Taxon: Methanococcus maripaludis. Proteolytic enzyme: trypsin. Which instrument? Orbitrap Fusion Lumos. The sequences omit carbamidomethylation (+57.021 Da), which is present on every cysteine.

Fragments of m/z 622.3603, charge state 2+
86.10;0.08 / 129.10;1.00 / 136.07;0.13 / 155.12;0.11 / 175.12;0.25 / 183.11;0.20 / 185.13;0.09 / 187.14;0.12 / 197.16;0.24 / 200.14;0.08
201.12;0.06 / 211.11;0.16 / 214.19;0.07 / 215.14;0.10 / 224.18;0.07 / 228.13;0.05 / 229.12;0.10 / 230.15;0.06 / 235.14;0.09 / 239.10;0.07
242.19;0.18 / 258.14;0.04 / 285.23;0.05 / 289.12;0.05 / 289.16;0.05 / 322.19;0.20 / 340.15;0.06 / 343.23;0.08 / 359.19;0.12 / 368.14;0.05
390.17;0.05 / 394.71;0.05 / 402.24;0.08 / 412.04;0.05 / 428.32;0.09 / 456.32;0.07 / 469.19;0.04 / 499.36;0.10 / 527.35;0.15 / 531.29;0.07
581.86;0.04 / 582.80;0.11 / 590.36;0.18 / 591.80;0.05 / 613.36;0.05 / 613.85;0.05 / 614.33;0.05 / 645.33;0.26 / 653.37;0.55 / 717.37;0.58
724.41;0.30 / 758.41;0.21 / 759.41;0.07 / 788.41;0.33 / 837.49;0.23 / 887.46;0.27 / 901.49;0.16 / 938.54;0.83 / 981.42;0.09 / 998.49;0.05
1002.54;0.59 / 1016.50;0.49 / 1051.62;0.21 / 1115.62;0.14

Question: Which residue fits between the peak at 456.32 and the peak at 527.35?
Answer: Gap of 71.03 observed, consistent with residue mass 71.04 for alanine (A).

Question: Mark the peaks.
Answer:
immonium L/I	86.10
y1	175.12
a2	214.19
b2-H2O	224.18
b2	242.19
b3	343.23
y6++	359.19
y7++	394.71
a4	428.32
b4	456.32
a5	499.36
b5	527.35
prec-CH4SO++	590.36
prec-H2O++	613.36
prec-NH3++	613.85
y6-CH4SO	653.37
y6	717.37
y7-CH4SO	724.41
y7	788.41
y8-CH4SO	837.49
y8	901.49
y9-CH4SO	938.54
y9	1002.54
y10-CH4SO	1051.62
y10	1115.62

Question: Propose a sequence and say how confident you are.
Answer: KITLAPM(+15.99)QAVR - 99%

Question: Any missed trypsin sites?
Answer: Yes; the enzyme missed 1, after K1.

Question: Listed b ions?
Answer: b2, b3, b4 and b5.

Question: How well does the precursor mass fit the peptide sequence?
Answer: m/z (calc) = 622.3632; error = -4.6 ppm.

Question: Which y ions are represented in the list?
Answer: y1, y6, y7, y8, y9 and y10.